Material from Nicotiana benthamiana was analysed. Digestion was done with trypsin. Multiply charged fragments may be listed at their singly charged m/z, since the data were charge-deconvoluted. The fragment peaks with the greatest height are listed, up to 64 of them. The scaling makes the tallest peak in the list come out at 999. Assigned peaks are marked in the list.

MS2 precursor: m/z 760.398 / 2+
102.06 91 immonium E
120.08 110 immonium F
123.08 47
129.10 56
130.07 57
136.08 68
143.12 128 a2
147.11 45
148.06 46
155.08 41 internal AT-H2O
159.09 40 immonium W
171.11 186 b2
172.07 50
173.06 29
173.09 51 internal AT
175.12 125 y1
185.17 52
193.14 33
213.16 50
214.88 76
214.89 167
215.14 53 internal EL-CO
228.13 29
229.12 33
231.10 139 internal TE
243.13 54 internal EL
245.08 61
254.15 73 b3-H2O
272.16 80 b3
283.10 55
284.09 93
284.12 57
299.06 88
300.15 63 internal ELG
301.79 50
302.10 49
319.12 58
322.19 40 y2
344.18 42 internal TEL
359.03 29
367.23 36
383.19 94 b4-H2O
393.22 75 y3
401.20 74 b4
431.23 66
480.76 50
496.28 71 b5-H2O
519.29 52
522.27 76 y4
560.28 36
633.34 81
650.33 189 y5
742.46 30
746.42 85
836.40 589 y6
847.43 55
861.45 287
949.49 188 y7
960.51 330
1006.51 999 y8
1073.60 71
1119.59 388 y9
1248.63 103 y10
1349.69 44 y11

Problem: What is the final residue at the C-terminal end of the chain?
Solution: Arginine (R).

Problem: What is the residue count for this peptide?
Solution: The peptide has 13 residues.

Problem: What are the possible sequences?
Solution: VATELGLWQEAFR - 0.99

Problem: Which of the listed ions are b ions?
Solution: b2, b3 and b4.

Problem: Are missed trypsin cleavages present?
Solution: No.

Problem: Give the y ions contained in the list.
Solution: y1, y2, y3, y4, y5, y6, y7, y8, y9, y10 and y11.

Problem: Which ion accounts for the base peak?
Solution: m/z 1006.51 is y8: the last 8 residues (GLWQEAFR), charge 1+.